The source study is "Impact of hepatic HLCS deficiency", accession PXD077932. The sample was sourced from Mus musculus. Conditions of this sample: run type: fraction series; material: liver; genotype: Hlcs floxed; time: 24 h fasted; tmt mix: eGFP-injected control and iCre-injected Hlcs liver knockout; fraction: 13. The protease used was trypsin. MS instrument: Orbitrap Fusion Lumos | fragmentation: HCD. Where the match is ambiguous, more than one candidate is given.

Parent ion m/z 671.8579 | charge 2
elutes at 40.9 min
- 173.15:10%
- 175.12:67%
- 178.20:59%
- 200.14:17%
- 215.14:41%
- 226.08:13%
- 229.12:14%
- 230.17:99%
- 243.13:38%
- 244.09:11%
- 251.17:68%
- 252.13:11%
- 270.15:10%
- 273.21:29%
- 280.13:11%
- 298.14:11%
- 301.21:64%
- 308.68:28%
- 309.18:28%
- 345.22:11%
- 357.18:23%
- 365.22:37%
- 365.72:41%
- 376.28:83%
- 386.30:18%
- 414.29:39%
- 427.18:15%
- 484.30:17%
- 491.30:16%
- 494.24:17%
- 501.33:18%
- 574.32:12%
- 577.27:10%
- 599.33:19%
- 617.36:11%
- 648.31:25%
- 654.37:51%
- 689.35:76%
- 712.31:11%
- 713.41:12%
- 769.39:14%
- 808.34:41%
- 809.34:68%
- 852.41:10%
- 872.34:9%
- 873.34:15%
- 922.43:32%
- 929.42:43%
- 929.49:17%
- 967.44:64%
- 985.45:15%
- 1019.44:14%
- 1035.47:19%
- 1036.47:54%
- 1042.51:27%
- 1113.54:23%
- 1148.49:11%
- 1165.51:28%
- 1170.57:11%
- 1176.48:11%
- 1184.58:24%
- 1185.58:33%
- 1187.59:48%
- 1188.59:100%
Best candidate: [+229.1629]-AIC[+57.0215]DYDK[+229.1629] - very high, 99%
PTMs: a TMT 6/10/11-plex tag on the N-terminus, carbamidomethylation on C3 and a TMT 6/10/11-plex tag on K7
Molecular formula: C53[13C]8H97N11[15N]2O18S
Matched intensity: 34%
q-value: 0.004
Source protein: Dipeptidyl peptidase 4 (Dpp4, P28843)
Organism: Mus musculus
Cleavage: one end was not made by the enzyme
Residues the ladder does not order: none
Matched peaks: whole tag 230.17 | a(1) 273.21 | b(1) 301.21 | y(1) 376.28 | a(2) 386.30 | b(2) 414.29 | y(2) 491.30 | b(3) 574.32 | y(3) 654.37 | b(4) 689.35 | y(4) 769.39 | b(5) 852.41 | y(5) 929.42 | b(6) 967.44 | y(6) 1042.51